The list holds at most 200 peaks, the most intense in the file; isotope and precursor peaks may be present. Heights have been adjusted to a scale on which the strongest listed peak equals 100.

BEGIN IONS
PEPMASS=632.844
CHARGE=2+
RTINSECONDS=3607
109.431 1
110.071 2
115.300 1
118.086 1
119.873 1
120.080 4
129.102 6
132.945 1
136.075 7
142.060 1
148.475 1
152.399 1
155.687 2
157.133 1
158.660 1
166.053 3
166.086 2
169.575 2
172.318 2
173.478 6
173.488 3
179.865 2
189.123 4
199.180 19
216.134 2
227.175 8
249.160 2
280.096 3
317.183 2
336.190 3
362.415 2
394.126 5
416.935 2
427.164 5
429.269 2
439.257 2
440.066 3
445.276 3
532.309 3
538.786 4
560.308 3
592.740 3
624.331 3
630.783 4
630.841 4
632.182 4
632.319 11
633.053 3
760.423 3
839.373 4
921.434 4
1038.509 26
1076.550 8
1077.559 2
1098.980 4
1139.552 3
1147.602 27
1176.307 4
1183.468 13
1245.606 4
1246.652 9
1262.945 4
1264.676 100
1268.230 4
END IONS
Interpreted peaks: 118.086 -> y1 +V | 189.123 -> y2 +A | 317.183 -> y3 +Q | 445.276 -> y4 +K | 532.309 -> y5 +S | 760.423 -> y7 +DL | 1038.509 -> y9 +YD | 227.175 -> b2 +II | 1076.550 -> b9 | 538.786 -> b9(2+) | 1147.602 -> b10 +A | 199.180 -> a2 | 624.331 -> parent-NH3(2+) | 1264.676 -> parent | 394.126 -> int(YDD) | 136.075 -> imm. Y | 1077.559 -> b9+i
Plausible peptides:
  IIYDDLSKQAV	0.99
Theoretical neutral mass: 1263.6711 Da; Bond coverage: 7 of 10; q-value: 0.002; Source protein: ATP synthase F(1) complex subunit alpha, mitochondrial (ATP5F1A, P25705); Taxon: Homo sapiens; Observed mass: 1263.673 Da

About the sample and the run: Organism(s): Homo sapiens. Conditions of this sample: run type: fraction series; strain: SK-N-MC expressing HLA-A*02:01; material: cells; health: Ewing sarcoma; treatment: untreated; extract: HLA class I peptides (bb7.2 immunoprecipitation); fraction: 8. No protease was added before measurement. The measurements were made on Orbitrap Fusion.